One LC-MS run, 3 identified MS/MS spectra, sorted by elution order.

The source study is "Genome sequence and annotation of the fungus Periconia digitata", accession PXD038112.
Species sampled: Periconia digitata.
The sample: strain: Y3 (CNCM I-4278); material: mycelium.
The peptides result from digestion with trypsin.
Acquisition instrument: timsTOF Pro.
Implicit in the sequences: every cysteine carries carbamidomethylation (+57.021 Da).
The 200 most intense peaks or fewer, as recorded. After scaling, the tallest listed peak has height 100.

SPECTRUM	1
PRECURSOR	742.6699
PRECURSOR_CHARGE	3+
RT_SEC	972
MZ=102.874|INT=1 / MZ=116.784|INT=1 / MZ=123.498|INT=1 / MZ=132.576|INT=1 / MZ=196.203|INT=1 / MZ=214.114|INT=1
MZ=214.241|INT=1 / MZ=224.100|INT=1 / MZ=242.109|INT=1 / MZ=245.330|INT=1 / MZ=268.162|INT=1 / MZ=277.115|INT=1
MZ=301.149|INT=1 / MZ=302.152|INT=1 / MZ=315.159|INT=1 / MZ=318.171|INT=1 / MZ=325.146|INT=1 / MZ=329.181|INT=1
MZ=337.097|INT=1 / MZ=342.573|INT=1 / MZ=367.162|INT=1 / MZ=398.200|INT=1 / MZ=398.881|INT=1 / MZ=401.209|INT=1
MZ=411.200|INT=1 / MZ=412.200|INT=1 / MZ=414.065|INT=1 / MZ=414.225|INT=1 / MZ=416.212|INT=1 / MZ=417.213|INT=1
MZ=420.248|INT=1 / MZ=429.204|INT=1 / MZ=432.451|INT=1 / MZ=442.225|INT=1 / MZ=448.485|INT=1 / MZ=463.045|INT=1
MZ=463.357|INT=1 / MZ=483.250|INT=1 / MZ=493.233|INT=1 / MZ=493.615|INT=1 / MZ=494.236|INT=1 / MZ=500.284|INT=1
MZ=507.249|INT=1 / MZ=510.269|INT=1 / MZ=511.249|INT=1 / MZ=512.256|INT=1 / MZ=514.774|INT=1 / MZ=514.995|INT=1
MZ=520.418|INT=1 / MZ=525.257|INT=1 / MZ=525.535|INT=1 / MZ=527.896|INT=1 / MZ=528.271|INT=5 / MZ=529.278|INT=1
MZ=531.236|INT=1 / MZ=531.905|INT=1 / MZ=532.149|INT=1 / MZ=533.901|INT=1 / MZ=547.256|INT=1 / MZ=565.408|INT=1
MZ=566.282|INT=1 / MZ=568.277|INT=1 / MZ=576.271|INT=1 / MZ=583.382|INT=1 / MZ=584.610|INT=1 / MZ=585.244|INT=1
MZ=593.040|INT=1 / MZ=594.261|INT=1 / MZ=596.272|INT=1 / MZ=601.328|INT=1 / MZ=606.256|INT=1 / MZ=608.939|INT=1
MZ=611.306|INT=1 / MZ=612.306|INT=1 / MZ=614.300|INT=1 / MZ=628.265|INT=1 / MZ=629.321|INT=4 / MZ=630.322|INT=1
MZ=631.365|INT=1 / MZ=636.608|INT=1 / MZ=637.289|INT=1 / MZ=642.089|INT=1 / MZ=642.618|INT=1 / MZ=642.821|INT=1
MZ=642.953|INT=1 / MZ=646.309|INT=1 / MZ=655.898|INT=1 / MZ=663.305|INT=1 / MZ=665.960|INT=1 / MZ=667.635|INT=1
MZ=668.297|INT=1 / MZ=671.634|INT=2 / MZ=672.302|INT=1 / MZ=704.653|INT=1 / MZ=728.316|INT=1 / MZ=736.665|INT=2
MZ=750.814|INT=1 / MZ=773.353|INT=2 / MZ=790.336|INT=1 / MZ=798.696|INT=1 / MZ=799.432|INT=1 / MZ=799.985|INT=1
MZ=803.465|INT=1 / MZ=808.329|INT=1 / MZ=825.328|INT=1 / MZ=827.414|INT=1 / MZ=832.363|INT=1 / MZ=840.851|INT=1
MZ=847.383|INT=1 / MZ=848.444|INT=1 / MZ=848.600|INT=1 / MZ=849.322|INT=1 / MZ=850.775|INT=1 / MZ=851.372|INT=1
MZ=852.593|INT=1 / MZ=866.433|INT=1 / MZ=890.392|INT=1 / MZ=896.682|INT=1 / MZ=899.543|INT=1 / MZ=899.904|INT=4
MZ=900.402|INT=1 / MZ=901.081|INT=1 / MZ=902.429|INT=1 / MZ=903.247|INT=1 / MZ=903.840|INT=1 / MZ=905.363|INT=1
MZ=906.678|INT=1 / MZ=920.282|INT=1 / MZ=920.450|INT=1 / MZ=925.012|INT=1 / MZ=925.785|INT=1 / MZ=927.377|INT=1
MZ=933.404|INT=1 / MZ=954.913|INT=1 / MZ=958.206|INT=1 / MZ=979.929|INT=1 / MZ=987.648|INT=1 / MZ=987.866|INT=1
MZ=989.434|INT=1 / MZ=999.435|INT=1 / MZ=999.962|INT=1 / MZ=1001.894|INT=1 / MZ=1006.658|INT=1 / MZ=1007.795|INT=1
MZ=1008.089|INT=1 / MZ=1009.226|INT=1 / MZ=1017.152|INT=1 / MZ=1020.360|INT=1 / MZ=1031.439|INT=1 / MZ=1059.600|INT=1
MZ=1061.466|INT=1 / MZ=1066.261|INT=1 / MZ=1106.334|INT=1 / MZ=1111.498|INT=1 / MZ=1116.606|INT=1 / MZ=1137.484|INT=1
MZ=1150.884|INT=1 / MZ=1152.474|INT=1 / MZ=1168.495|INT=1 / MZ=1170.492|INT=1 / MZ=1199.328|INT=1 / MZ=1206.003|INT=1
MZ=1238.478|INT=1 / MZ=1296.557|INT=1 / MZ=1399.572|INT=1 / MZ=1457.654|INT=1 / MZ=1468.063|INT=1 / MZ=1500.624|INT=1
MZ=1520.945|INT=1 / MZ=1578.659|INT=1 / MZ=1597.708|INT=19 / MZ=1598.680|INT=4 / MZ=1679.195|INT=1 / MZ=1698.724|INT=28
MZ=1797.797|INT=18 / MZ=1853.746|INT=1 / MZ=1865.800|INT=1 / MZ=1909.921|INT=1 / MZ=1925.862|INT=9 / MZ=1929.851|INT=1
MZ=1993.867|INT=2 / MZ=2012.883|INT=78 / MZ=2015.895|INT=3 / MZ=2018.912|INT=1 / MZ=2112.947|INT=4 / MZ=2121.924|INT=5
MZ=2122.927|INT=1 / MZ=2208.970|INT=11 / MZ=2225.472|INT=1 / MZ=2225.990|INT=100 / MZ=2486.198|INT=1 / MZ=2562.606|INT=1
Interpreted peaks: 547.256 -> y4 | 773.353 -> y6 +PE | 1031.439 -> y8 +EE | 1168.495 -> y9 +H | 628.265 -> y10++ +S | 1399.572 -> y12 +GS | 1500.624 -> y13 +T | 750.814 -> y13++ | 1698.724 -> y15 +TP | 1797.797 -> y16 +V | 1925.862 -> y17 +Q | 642.618 -> y17+++ | 2012.883 -> y18 +S | 671.634 -> y18+++ | 704.653 -> y19+++ +V | 214.114 -> b2 +NV | 301.149 -> b3 +S | 429.204 -> b4 +Q | 528.271 -> b5 +V | 629.321 -> b6 +T | 827.414 -> b8 +PT | 1865.800 -> b18 | 933.404 -> b18++ | 790.336 -> y14-H2O++ | 840.851 -> y15-H2O++ | 890.392 -> y16-H2O++ | 954.913 -> y17-NH3++ | 411.200 -> b4-H2O | 510.269 -> b5-H2O | 511.249 -> b5-NH3 | 611.306 -> b6-H2O | 866.433 -> b9-H2O | 401.209 -> a4 | 601.328 -> a6 | 736.665 -> precursor-H2O+++ | 2225.990 -> precursor | 329.181 -> int(QVT) | 416.212 -> int(SQVT) | 302.152 -> b3 iso1 | 412.200 -> b4-H2O iso1 | 417.213 -> int(SQVT) iso1 | 512.256 -> b5-NH3 iso1 | 529.278 -> b5 iso1 | 630.322 -> b6 iso1 | 642.953 -> y17+++ iso1
Putative peptide: NVSQVTPTGSSHEEPEGEWR [0.90]
Modified residues: none; Calculated monoisotopic mass: 2224.9985 Da; Precursor mass error: -4.8 ppm; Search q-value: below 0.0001; From protein: Amino acid permease/ SLC12A domain-containing protein (PDIGIT_LOCUS15159, A0A9W4XSH6)

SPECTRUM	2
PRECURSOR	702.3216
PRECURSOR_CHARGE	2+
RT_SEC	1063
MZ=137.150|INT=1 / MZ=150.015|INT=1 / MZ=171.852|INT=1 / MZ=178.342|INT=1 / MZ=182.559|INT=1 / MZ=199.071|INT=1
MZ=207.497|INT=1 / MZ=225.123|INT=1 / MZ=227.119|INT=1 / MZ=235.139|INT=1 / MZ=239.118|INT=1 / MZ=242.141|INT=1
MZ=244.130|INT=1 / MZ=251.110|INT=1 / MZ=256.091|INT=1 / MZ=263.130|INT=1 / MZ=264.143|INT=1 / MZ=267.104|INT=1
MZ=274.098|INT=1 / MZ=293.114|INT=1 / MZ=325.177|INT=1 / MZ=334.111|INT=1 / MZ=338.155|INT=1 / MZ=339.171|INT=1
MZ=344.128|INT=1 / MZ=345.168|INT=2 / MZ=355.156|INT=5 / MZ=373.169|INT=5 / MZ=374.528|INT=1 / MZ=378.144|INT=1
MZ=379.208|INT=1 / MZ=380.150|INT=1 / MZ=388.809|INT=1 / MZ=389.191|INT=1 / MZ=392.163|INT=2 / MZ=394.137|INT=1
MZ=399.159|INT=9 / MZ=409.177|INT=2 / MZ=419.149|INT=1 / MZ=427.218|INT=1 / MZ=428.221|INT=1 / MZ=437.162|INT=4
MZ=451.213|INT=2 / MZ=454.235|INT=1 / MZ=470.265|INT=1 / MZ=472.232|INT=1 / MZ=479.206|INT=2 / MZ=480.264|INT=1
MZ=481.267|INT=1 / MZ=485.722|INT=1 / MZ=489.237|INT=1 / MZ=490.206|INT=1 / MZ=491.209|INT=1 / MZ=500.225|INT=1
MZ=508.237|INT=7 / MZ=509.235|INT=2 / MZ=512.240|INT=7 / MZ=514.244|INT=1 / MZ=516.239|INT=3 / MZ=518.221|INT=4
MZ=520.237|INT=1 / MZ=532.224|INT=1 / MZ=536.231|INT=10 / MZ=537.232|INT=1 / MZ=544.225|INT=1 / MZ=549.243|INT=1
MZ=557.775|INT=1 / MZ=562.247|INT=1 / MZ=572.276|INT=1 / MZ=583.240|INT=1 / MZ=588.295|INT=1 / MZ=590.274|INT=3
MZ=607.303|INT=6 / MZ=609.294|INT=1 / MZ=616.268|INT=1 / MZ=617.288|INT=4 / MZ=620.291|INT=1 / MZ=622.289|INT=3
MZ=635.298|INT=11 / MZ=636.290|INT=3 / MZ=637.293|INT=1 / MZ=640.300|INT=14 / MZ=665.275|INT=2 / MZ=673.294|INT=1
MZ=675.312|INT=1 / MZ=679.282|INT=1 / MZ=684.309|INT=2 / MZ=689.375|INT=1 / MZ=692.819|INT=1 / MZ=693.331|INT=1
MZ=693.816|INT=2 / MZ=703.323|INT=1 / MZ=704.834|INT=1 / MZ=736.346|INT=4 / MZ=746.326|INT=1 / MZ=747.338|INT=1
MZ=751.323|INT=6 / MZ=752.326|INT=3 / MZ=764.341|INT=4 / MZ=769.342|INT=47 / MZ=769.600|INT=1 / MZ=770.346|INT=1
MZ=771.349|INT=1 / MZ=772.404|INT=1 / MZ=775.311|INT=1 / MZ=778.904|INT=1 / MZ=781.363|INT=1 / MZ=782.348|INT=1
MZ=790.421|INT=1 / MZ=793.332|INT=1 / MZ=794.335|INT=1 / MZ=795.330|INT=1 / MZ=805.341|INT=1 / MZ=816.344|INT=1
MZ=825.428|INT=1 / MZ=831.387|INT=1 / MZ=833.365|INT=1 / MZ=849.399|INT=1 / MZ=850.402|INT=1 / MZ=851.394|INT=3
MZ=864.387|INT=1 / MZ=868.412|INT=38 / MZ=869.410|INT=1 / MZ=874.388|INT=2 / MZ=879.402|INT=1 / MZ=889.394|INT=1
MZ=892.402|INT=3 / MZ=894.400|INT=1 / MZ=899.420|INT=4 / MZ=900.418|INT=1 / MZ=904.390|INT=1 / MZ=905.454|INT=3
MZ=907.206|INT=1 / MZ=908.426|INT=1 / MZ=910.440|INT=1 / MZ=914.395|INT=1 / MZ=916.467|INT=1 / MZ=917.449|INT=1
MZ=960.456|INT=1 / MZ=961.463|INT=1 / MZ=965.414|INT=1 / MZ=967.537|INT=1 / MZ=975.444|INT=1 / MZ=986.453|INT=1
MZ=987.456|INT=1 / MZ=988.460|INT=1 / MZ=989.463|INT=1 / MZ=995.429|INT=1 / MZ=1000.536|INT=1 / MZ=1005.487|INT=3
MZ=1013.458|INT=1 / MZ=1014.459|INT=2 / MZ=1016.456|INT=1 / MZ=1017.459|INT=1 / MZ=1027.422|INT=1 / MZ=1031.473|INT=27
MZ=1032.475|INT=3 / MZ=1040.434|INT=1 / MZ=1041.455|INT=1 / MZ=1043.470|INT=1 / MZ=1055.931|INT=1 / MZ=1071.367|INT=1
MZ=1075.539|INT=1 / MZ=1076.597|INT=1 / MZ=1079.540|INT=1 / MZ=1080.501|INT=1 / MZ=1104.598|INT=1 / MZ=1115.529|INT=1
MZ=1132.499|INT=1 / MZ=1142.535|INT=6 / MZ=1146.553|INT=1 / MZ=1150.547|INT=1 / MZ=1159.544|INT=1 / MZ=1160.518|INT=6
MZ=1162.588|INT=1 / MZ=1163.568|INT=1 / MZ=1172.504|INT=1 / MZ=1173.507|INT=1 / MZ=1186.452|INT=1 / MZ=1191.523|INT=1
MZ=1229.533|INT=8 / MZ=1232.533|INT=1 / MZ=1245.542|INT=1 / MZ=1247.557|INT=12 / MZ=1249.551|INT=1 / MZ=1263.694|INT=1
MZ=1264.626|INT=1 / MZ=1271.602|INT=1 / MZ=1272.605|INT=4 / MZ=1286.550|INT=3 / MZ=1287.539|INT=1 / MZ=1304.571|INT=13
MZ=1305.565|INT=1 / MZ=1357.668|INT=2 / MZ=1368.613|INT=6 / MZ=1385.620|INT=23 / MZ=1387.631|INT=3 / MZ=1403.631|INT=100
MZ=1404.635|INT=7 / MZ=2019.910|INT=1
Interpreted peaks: 399.159 -> y3 +HEN | 512.240 -> y4 +I | 640.300 -> y5 +Q | 769.342 -> y6 +E | 868.412 -> y7 +V | 1031.473 -> y8 +Y | 516.239 -> y8++ | 1160.518 -> y9 +E | 1247.557 -> y10 +S | 1304.571 -> y11 +G | 244.130 -> b3 +VGS | 373.169 -> b4 +E | 536.231 -> b5 +Y | 635.298 -> b6 +V | 764.341 -> b7 +E | 892.402 -> b8 +Q | 1005.487 -> b9 +I | 1142.535 -> b10 +H | 636.290 -> b11++ +E | 622.289 -> y5-H2O | 751.323 -> y6-H2O | 851.394 -> y7-NH3 | 1013.458 -> y8-H2O | 1014.459 -> y8-NH3 | 1229.533 -> y10-H2O | 1286.550 -> y11-H2O | 355.156 -> b4-H2O | 518.221 -> b5-H2O | 617.288 -> b6-H2O | 746.326 -> b7-H2O | 874.388 -> b8-H2O | 988.460 -> b9-NH3 | 508.237 -> a5 | 607.303 -> a6 | 736.346 -> a7 | 693.816 -> precursor-NH3++ | 1403.631 -> precursor | 379.208 -> int(QIH) | 437.162 -> int(GSEY) | 520.237 -> int(YVEQ) | 537.232 -> b5 iso1 | 752.326 -> y6-H2O iso1 | 770.346 -> y6 iso1 | 771.349 -> y6 iso2 | 869.410 -> y7 iso1 | 989.463 -> b9-NH3 iso1 | 1032.475 -> y8 iso1 | 1305.565 -> y11 iso1 | 1404.635 -> precursor iso1
Putative peptide: VGSEYVEQIHEN [0.99]
Modified residues: none; Calculated monoisotopic mass: 1402.6365 Da; Precursor mass error: -5.6 ppm; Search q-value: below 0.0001; From protein: Large ribosomal subunit protein uL4 C-terminal domain-containing protein (PDIGIT_LOCUS6252, A0A9W4XLS6)

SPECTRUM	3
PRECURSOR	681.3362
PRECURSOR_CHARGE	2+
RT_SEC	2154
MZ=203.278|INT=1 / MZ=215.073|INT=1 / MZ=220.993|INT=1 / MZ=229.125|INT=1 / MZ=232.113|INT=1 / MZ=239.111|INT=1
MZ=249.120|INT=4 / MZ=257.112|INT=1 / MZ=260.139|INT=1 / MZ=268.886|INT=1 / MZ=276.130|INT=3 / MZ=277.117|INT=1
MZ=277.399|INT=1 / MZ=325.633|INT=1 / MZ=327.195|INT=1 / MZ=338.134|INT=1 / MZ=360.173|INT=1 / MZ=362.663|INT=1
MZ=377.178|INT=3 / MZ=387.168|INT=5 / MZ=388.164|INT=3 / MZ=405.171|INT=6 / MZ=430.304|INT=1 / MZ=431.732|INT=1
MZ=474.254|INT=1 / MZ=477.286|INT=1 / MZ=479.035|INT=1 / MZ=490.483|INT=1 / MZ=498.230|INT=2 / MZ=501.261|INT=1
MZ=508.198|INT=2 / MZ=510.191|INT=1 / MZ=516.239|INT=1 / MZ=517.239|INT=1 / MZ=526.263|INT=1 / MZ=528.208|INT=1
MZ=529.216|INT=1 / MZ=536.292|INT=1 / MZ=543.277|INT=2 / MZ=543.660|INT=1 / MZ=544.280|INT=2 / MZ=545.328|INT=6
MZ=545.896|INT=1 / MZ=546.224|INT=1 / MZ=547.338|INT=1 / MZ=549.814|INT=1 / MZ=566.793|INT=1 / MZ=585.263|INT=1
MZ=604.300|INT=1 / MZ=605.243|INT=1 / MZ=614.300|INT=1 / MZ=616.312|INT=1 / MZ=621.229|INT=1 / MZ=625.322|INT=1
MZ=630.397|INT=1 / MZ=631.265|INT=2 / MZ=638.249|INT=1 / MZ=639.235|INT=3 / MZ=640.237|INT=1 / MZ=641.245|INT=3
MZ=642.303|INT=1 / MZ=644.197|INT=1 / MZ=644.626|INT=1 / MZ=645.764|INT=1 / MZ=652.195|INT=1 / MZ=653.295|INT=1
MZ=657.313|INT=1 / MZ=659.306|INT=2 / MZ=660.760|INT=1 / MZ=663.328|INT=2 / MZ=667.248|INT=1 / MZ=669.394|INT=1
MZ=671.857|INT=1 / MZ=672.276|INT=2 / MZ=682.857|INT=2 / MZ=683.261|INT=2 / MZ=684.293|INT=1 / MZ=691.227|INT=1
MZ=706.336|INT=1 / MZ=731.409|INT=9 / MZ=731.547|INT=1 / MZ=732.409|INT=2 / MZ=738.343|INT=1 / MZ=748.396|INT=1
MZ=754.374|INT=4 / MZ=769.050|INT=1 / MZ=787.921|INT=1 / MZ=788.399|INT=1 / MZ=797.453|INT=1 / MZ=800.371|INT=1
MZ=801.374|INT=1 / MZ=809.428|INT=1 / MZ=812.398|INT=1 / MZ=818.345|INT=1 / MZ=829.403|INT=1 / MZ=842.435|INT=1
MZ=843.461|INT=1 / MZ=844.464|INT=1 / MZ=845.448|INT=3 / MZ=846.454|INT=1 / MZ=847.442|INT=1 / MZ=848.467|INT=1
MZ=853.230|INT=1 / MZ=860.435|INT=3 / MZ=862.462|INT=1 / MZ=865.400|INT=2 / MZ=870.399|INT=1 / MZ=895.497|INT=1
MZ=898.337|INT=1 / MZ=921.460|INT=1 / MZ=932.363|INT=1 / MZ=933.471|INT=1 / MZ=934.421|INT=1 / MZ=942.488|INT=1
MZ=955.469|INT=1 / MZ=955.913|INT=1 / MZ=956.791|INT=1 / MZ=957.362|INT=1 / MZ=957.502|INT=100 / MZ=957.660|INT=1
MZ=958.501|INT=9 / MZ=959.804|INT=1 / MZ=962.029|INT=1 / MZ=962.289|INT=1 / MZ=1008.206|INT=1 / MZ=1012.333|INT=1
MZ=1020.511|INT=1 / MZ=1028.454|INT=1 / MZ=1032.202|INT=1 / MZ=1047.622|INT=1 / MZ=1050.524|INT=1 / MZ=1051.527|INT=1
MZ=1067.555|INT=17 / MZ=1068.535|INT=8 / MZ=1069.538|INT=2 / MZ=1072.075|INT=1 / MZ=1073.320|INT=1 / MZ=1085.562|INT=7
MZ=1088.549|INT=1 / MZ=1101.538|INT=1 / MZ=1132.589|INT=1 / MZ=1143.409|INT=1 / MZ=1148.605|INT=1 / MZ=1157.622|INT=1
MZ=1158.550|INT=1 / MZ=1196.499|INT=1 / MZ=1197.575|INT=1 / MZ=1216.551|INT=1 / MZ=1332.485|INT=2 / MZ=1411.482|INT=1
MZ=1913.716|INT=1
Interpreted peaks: 430.304 -> y4 | 545.328 -> y5 +D | 731.409 -> y6 +W | 860.435 -> y7 +E | 957.502 -> y8 +P | 1085.562 -> y9 +Q | 543.277 -> y9++ | 277.117 -> b2 +EF | 405.171 -> b3 +Q | 631.265 -> b5 +PE | 932.363 -> b7 +WD | 1158.550 -> b9 +LL | 842.435 -> y7-H2O | 1067.555 -> y9-H2O | 1068.535 -> y9-NH3 | 387.168 -> b3-H2O | 1197.575 -> b10-H2O | 249.120 -> a2 | 377.178 -> a3 | 528.208 -> int(PEWD) | 754.374 -> int(PEWDLL) | 529.216 -> int(PEWD) iso1 | 732.409 -> y6 iso1 | 958.501 -> y8 iso1 | 1069.538 -> y9-NH3 iso1
Putative peptide: EFQPEWDLLGK [0.99]
Modified residues: none; Calculated monoisotopic mass: 1360.6663 Da; Precursor mass error: -6.2 ppm; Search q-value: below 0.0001; From protein: Magnesium transporter protein 1 (PDIGIT_LOCUS8372, A0A9W4UJ91)